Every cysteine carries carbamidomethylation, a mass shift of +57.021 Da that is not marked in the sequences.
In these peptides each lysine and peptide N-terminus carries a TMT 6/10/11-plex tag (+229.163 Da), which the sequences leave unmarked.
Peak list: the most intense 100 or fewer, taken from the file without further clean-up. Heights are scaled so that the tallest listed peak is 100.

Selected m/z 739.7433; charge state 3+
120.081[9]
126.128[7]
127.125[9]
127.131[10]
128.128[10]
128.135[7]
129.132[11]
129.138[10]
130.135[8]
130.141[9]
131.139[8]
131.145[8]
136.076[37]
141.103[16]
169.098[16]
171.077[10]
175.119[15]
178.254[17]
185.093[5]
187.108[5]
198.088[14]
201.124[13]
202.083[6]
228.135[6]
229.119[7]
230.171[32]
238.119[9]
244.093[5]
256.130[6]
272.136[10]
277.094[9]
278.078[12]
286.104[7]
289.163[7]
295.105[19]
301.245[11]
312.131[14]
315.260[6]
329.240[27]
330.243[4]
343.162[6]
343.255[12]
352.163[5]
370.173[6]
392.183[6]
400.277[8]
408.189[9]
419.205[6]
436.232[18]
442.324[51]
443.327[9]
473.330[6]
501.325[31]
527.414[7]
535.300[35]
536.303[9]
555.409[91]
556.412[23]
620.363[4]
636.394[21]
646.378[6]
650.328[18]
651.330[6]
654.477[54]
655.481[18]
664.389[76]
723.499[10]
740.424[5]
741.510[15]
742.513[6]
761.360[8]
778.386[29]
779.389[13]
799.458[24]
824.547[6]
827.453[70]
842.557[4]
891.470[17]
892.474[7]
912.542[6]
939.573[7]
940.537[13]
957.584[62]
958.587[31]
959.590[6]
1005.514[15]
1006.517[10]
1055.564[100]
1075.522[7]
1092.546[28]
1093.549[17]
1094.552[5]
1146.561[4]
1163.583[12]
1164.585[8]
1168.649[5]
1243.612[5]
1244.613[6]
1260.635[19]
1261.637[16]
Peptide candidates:
  VLLVSTDPASNLQDVFNR, probability 0.99
Chemical formula: C95[13C]4H162N25[15N]O31
Intensity explained: 64%
Bonds covered: 17 of 17
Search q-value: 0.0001
Protein: Arsenite-activated ATPase ArsA (Dhaf_1189, B8G132)
Organism: Desulfitobacterium hafniense
Annotated peaks: [(120.081, "imm. F"), (126.128, "reporter"), (127.125, "reporter"), (127.131, "reporter"), (128.128, "reporter"), (128.135, "reporter"), (129.132, "reporter"), (129.138, "reporter"), (130.135, "reporter"), (130.141, "reporter"), (131.139, "reporter"), (131.145, "reporter"), (141.103, "int. PA-CO"), (169.098, "int. PA"), (175.119, "y1"), (187.108, "int. VS"), (202.083, "int. SN"), (228.135, "int. NL"), (230.171, "whole tag"), (238.119, "int. PAS-H2O"), (244.093, "int. QD"), (256.130, "int. PAS"), (272.136, "y2-NH3"), (289.163, "y2"), (301.245, "a1"), (329.240, "b1"), (330.243, "b1 isotope"), (343.162, "int. QDV"), (370.173, "int. PASN"), (419.205, "y3-NH3"), (436.232, "y3"), (442.324, "b2"), (443.327, "b2 isotope"), (527.414, "a3"), (535.300, "y4"), (536.303, "y4 isotope"), (555.409, "b3"), (556.412, "b3 isotope"), (650.328, "y5"), (651.330, "y5 isotope"), (654.477, "b4"), (655.481, "b4 isotope"), (723.499, "b5-H2O"), (741.510, "b5"), (742.513, "b5 isotope"), (761.360, "y6-NH3"), (778.386, "y6"), (779.389, "y6 isotope"), (824.547, "b6-H2O"), (842.557, "b6"), (891.470, "y7"), (892.474, "y7 isotope"), (939.573, "b7-H2O"), (957.584, "b7"), (958.587, "b7 isotope"), (959.590, "b7 2nd isotope"), (1005.514, "y8"), (1006.517, "y8 isotope"), (1075.522, "y9-NH3"), (1092.546, "y9"), (1093.549, "y9 isotope"), (1094.552, "y9 2nd isotope"), (1146.561, "y10-NH3"), (1163.583, "y10"), (1164.585, "y10 isotope"), (1243.612, "y11-NH3"), (1244.613, "y11-NH3 isotope"), (1260.635, "y11"), (1261.637, "y11 isotope")]

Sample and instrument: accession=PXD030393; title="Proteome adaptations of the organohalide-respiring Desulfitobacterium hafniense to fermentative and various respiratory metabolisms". Sample: Desulfitobacterium hafniense DCB-2. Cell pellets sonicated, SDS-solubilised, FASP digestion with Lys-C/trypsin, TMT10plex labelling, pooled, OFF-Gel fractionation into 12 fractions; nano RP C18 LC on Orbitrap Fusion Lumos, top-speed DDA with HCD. Experimental condition: strain: DCB-2; material: cells; extract: OFF-Gel peptide fraction; fraction: 01. Digestion protease: trypsin. Measured on Orbitrap Fusion Lumos (HCD).